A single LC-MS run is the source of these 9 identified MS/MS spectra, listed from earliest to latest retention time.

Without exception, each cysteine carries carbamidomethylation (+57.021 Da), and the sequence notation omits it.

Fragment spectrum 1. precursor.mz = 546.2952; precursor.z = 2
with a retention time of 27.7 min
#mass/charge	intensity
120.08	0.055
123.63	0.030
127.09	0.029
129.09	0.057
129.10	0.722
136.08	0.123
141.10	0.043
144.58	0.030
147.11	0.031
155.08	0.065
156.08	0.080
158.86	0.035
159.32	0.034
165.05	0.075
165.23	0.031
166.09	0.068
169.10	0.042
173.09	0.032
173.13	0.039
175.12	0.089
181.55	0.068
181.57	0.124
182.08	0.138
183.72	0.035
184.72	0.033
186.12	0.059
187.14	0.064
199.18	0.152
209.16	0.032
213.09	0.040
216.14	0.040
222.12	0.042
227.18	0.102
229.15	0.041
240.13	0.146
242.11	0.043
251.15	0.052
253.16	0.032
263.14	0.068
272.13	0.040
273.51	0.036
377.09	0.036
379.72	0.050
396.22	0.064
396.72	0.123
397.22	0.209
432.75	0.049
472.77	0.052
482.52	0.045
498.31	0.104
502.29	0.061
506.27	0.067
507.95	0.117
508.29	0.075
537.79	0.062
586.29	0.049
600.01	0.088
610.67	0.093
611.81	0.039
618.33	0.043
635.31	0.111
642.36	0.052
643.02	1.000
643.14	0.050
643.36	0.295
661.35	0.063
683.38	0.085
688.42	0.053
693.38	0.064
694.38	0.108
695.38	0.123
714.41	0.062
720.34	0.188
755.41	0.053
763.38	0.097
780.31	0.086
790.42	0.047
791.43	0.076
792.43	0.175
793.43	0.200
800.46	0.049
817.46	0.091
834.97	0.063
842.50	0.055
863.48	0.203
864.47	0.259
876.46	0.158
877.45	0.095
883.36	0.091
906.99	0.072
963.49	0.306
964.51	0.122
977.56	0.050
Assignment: KSLQESRPF (confidence 90%)
Chemical formula: C48H78N14O15; Precursor mass error: -1.2 ppm; Cleavages seen: 7 of 8; Taxon: Homo sapiens
Fragment ions: 166.09 y1 +F | 263.14 y2 +P | 506.27 y4 +SR | 635.31 y5 +E | 763.38 y6 +Q | 876.46 y7 +L | 963.49 y8 +S | 216.14 b2 +KS | 120.08 immonium F

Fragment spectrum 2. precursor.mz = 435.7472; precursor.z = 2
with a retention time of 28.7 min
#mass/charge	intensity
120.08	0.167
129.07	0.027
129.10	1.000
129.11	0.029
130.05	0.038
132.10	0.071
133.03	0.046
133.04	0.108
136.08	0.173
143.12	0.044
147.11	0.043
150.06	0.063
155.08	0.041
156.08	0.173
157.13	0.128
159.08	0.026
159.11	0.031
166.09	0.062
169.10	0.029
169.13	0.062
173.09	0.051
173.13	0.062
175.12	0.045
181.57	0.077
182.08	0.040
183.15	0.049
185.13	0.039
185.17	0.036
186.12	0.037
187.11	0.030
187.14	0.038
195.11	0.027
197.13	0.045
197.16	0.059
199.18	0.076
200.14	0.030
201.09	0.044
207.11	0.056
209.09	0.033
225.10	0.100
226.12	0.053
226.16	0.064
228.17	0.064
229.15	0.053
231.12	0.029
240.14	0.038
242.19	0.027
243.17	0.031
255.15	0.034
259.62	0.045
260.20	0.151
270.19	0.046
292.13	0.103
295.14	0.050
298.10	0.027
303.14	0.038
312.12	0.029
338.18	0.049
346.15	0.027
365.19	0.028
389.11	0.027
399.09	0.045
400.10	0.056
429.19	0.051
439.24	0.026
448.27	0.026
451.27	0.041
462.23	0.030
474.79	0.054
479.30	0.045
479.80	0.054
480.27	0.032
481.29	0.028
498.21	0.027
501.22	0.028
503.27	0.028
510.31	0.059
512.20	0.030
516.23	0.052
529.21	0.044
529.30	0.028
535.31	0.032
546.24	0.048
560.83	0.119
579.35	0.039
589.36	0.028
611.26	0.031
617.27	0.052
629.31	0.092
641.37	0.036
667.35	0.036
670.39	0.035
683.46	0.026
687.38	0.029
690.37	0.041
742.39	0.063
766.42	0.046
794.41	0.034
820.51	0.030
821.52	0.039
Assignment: KLLSHCL (confidence 90%)
Chemical formula: C38H67N11O10S; Precursor mass error: +0.6 ppm; Cleavages seen: 6 of 6
Fragment ions: 132.10 y1 +L | 292.13 y2 +C | 429.19 y3 +H | 516.23 y4 +S | 629.31 y5 +L | 742.39 y6 +L | 242.19 b2 +KL | 498.21 y4-H2O | 133.04 immonium C(cam)

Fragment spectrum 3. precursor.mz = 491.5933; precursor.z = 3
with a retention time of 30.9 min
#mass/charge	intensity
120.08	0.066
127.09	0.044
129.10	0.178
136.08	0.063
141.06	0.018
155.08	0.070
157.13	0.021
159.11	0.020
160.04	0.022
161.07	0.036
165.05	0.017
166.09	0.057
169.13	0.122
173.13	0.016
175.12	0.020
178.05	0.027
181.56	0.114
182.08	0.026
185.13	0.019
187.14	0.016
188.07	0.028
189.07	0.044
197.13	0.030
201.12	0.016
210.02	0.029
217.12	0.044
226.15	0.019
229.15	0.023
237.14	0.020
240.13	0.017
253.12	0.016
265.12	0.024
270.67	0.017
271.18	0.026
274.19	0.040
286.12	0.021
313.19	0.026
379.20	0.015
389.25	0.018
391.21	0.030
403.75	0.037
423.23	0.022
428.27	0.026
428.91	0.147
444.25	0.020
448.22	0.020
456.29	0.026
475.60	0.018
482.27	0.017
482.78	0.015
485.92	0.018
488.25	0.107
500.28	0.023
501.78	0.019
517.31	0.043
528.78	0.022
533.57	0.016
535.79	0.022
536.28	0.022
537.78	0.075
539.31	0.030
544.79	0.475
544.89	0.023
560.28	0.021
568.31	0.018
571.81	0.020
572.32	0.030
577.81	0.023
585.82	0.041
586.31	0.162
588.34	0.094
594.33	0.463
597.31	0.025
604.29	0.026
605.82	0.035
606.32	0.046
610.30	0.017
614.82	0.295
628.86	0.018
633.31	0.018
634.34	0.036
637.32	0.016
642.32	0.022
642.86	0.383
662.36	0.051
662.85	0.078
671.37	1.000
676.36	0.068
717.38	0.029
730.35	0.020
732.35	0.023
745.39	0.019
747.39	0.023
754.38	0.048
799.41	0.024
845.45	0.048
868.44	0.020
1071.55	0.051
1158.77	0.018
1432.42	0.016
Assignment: MGPVSRQEAQTRL (confidence 99%)
Chemical formula: C60H105N21O20S; Precursor mass error: +1.0 ppm; Cleavages seen: 9 of 12; Taxon: Homo sapiens
Fragment ions: 389.25 y3 +TRL | 517.31 y4 +Q | 588.34 y5 +A | 717.38 y6 +E | 845.45 y7 +Q | 423.23 y7++ | 544.79 y9++ +SR | 594.33 y10++ +V | 642.86 y11++ +P | 428.91 y11+++ | 671.37 y12++ +G | 189.07 b2 +MG | 286.12 b3 +P | 271.18 y2-NH3 | 500.28 y4-NH3 | 1071.55 y9-NH3 | 535.79 y9-H2O++ | 536.28 y9-NH3++ | 585.82 y10-NH3++ | 634.34 y11-NH3++ | 662.36 y12-H2O++ | 662.85 y12-NH3++ | 161.07 a2 | 485.92 parent-NH3+++ | 127.09 internal-GP-CO | 155.08 internal-GP | 169.13 internal-PV-CO | 197.13 internal-PV

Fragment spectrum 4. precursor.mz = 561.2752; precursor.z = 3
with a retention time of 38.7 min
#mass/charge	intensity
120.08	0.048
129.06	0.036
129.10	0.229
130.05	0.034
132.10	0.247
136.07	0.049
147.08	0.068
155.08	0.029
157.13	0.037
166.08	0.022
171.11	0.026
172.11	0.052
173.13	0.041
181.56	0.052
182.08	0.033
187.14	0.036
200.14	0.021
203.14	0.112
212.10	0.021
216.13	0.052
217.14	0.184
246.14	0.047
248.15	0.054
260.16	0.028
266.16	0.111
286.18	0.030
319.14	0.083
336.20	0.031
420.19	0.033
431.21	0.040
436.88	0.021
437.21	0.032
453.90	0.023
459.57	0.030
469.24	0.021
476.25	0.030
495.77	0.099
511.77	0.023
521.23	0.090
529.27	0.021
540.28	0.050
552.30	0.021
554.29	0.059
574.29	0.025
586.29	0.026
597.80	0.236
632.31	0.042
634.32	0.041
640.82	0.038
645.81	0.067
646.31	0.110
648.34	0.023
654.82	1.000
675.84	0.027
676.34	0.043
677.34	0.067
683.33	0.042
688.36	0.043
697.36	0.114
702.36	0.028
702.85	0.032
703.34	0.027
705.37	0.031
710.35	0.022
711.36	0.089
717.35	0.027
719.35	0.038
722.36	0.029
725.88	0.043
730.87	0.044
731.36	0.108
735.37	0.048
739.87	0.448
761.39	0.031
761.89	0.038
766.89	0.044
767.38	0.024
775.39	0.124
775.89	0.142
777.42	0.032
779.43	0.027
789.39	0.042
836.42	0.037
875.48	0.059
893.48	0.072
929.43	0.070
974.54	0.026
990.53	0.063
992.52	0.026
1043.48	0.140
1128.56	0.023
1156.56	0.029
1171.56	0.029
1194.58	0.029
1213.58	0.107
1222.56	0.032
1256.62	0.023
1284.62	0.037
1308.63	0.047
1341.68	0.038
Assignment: MISKTGEAETITTHY (confidence 90%)
Chemical formula: C72H116N18O26S; Precursor mass error: +0.5 ppm; Cleavages seen: 9 of 14
Fragment ions: 182.08 y1 +Y | 319.14 y2 +H | 420.19 y3 +T | 521.23 y4 +T | 634.32 y5 +I | 735.37 y6 +T | 1222.56 y11 | 719.35 y13++ +SK | 775.89 y14++ +I | 717.35 y6-H2O | 710.35 y13-H2O++ | 766.89 y14-H2O++ | 767.38 y14-NH3++ | 929.43 b9-H2O | 217.14 a2 | 136.07 immonium Y

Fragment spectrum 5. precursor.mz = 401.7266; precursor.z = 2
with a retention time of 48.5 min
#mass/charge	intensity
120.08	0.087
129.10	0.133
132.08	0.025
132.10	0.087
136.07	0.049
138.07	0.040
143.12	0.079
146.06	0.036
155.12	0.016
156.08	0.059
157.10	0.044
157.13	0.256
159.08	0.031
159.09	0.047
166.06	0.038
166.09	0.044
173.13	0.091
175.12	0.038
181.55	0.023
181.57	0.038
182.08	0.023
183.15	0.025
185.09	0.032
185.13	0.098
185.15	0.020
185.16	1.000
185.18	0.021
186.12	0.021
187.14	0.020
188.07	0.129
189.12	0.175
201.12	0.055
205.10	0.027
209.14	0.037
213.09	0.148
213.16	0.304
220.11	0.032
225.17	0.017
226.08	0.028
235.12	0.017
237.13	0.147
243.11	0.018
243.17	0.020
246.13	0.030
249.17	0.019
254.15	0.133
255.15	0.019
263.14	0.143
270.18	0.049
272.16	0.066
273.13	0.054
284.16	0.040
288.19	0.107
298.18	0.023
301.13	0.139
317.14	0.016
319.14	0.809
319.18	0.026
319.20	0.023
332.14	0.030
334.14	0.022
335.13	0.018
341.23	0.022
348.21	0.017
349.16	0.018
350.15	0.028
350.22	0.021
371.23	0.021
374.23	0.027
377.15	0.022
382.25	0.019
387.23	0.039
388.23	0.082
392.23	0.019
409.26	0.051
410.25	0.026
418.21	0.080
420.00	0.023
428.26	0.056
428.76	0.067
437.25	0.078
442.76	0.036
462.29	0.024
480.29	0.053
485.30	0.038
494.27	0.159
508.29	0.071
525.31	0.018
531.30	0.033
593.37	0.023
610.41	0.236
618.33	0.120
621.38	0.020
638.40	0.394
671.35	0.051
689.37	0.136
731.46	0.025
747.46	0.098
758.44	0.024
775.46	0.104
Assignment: IASLVHY (confidence 99%)
Chemical formula: C38H59N9O10; Precursor mass error: +0.2 ppm; Cleavages seen: 6 of 6; Taxon: Homo sapiens
Fragment ions: 182.08 y1 +Y | 319.14 y2 +H | 418.21 y3 +V | 531.30 y4 +L | 618.33 y5 +S | 689.37 y6 +A | 185.13 b2 +IA | 272.16 b3 +S | 301.13 y2-H2O | 671.35 y6-H2O | 254.15 b3-H2O | 157.13 a2 | 350.22 internal-LVH | 437.25 internal-SLVH | 136.07 immonium Y

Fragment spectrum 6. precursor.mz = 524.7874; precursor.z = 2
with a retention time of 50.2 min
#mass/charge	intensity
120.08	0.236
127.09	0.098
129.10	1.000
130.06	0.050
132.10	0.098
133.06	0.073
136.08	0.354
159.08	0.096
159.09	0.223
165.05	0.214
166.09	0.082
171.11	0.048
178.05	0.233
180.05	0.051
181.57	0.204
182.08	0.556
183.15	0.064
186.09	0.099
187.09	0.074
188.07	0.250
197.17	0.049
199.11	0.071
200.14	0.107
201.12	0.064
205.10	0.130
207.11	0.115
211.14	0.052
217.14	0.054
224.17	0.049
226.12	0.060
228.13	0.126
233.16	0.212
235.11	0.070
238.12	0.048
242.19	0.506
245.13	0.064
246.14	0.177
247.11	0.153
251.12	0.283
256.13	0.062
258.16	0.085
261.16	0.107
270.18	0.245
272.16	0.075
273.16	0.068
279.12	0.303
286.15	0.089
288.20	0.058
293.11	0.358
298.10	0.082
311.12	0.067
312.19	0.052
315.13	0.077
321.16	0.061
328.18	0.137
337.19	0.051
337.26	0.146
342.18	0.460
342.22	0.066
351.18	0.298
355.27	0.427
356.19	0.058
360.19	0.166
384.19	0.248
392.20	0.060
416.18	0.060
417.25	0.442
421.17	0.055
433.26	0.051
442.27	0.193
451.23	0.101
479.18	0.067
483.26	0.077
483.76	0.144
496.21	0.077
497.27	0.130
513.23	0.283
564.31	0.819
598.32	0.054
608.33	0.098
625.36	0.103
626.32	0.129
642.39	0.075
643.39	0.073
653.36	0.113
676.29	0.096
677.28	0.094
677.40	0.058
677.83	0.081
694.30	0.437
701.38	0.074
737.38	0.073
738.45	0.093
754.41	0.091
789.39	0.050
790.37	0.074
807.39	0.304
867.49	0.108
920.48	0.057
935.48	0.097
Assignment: KLSPKSPEY (confidence 95%)
Chemical formula: C48H77N11O15; Precursor mass error: +0.2 ppm; Cleavages seen: 4 of 8; Taxon: Homo sapiens
Fragment ions: 182.08 y1 +Y | 311.12 y2 +E | 807.39 y7 | 920.48 y8 +L | 242.19 b2 +KL | 738.45 b7 | 867.49 b8 +E | 293.11 y2-H2O | 790.37 y7-NH3 | 224.17 b2-H2O | 312.19 b3-NH3 | 136.08 immonium Y

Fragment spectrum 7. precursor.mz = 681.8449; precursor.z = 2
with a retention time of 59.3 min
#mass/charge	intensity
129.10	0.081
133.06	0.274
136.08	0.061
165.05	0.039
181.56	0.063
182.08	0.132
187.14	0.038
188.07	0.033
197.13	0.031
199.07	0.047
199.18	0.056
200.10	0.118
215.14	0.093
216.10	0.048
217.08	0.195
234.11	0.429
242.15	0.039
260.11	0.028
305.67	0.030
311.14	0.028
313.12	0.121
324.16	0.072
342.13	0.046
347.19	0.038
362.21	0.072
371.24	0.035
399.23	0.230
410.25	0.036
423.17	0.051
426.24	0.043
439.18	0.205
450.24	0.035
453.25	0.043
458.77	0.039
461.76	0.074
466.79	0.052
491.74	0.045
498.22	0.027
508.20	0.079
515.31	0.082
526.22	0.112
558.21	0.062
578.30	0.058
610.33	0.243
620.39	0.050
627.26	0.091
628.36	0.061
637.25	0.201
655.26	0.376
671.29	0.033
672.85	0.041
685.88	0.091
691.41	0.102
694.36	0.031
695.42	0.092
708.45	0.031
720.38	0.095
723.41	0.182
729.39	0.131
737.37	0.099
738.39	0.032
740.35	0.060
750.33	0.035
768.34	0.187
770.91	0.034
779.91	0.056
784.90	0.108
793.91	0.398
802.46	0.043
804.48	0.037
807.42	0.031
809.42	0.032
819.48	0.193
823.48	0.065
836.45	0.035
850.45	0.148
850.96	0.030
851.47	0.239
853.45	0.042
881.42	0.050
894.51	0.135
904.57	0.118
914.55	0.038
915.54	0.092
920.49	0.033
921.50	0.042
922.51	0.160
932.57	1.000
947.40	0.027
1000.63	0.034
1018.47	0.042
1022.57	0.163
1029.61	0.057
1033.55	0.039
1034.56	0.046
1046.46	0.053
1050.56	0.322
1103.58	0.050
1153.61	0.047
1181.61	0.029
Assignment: RLEPNLQAQMY (confidence 99%)
Chemical formula: C59H95N17O18S; Precursor mass error: -0.7 ppm; Cleavages seen: 7 of 10; Taxon: Homo sapiens
Fragment ions: 182.08 y1 +Y | 313.12 y2 +M | 399.23 b3 +RLE | 610.33 b5 +PN | 305.67 b5++ | 723.41 b6 +L | 362.21 b6++ | 851.47 b7 +Q | 426.24 b7++ | 922.51 b8 +A | 461.76 b8++ | 1050.56 b9 +Q | 1181.61 b10 +M | 423.17 y3-H2O | 453.25 b8-NH3++ | 1033.55 b9-NH3 | 371.24 a3 | 695.42 a6 | 823.48 a7 | 894.51 a8 | 1022.57 a9 | 1153.61 a10 | 136.08 immonium Y | 1034.56 b9-NH3 iso1

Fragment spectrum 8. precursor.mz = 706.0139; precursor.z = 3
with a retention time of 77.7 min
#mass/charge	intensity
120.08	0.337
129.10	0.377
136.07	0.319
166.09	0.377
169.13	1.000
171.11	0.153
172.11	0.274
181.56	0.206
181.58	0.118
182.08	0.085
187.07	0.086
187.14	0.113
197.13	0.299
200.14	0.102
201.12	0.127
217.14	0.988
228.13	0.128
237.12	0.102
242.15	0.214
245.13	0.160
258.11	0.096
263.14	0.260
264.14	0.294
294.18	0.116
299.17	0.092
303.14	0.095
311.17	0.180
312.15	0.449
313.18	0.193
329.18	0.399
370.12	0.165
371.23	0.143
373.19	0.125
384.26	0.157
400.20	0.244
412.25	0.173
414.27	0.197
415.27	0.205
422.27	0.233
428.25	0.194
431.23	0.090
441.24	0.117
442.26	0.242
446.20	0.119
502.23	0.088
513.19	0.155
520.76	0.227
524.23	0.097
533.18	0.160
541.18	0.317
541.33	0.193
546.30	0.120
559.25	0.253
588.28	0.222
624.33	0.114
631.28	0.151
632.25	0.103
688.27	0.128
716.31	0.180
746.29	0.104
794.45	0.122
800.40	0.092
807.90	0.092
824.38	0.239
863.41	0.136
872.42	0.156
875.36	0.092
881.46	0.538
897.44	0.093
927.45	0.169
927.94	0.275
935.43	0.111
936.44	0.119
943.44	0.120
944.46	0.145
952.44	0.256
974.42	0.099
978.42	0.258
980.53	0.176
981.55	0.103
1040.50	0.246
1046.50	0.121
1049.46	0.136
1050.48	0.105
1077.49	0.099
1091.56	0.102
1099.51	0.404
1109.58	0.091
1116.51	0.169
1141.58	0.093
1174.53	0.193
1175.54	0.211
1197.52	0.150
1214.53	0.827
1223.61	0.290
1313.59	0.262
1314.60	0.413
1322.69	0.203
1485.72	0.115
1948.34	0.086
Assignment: MIQEEYVDQVSGLSDKKF (confidence 99%)
Chemical formula: C93H146N22O32S; Precursor mass error: +0.2 ppm; Cleavages seen: 13 of 17; Taxon: Homo sapiens
Fragment ions: 166.09 y1 +F | 294.18 y2 +K | 422.27 y3 +K | 624.33 y5 +SD | 794.45 y7 +GL | 881.46 y8 +S | 441.24 y8++ | 980.53 y9 +V | 1223.61 y11 +DQ | 1322.69 y12 +V | 1485.72 y13 +Y | 807.90 y14++ +E | 872.42 y15++ +E | 936.44 y16++ +Q | 245.13 b2 +MI | 373.19 b3 +Q | 502.23 b4 +E | 631.28 b5 +E | 1091.56 y10-NH3 | 546.30 y10-NH3++ | 863.41 y15-H2O++ | 927.45 y16-H2O++ | 927.94 y16-NH3++ | 217.14 a2 | 120.08 immonium F | 136.07 immonium Y

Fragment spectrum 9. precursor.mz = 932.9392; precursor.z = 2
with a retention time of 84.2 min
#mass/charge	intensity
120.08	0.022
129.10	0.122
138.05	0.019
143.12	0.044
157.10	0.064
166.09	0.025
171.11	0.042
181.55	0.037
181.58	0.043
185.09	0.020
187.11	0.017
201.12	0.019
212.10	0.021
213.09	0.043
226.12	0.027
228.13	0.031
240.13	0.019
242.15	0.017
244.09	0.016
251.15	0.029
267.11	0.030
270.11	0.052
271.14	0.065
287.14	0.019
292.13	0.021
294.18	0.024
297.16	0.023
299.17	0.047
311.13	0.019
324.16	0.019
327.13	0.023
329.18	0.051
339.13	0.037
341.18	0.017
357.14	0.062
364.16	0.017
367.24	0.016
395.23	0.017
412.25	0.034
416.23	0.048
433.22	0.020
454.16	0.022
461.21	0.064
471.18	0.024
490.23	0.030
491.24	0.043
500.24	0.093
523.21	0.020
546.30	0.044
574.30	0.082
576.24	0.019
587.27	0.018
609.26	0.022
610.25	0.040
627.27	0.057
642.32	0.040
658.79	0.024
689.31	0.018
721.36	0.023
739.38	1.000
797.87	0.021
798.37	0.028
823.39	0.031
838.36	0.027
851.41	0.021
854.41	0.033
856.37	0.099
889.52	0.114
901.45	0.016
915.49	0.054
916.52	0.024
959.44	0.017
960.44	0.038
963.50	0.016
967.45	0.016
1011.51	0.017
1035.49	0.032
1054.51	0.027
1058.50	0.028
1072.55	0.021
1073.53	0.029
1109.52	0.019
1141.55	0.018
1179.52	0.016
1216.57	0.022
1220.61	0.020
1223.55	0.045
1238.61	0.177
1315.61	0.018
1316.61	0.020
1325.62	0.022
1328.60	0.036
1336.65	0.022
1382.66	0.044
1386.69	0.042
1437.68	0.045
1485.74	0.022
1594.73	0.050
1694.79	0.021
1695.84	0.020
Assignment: GVNPDGSPSSLDPPEHLF (confidence 99%)
Chemical formula: C82H121N21O29; Precursor mass error: -0.0 ppm; Cleavages seen: 12 of 17; Taxon: Homo sapiens
Fragment ions: 166.09 y1 +F | 416.23 y3 +HL | 642.32 y5 +PE | 739.38 y6 +P | 854.41 y7 +D | 1054.51 y9 +SL | 1141.55 y10 +S | 1238.61 y11 +P | 1325.62 y12 +S | 1382.66 y13 +G | 1594.73 y15 +PD | 797.87 y15++ | 157.10 b2 +GV | 271.14 b3 +N | 627.27 b7 | 1223.55 b13 | 721.36 y6-H2O | 1220.61 y11-H2O | 523.21 b6-NH3 | 609.26 b7-H2O | 610.25 b7-NH3 | 129.10 a2 | 185.09 internal-SP | 201.12 internal-SL | 212.10 internal-NP | 213.09 internal-PD | 251.15 internal-HL | 267.11 internal-EH | 270.11 internal-PDG | 324.16 internal-PPE | 327.13 internal-NPD | 357.14 internal-PDGS | 364.16 internal-PEH | 461.21 internal-PPEH | 500.24 internal-PSSLD | 574.30 internal-PPEHL | 120.08 immonium F | 798.37 y15++ iso1

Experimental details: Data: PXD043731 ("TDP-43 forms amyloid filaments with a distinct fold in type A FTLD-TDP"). The sample was prepared from Homo sapiens. Proteins were subjected to digestion with chymotrypsin. Data were collected with HCD fragmentation on Orbitrap Eclipse.